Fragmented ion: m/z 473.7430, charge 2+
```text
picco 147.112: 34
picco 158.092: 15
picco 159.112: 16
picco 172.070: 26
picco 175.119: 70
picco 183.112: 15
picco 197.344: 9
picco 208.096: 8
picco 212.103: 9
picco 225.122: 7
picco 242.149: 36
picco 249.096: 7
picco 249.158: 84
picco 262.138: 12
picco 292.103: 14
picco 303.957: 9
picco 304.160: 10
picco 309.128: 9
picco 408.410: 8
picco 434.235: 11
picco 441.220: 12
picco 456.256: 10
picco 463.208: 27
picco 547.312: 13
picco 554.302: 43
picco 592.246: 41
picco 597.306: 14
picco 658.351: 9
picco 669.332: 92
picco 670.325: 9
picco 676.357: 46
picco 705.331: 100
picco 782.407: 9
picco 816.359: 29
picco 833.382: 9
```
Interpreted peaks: {"158.092": "y1-NH3", "175.119": "y1", "225.122": "b2-NH3", "242.149": "b2", "463.208": "y3", "592.246": "y4", "705.331": "y5", "816.359": "y6-NH3", "833.382": "y6"}
Rank 1: LQLEC[Carbamidomethyl]QR
Certainty: confident, 99%
Monoisotopic mass: 945.4702 Da
Mass error: +1.3 ppm
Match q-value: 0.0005
Species: Homo sapiens
Order taken from the database: C5-Q6

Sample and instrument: The sample originates from Homo sapiens. Experimental condition: material: primary meningeal cells; extract: tryptic digest, total proteome. Digestion was done with trypsin. Acquisition was done on Q Exactive HF.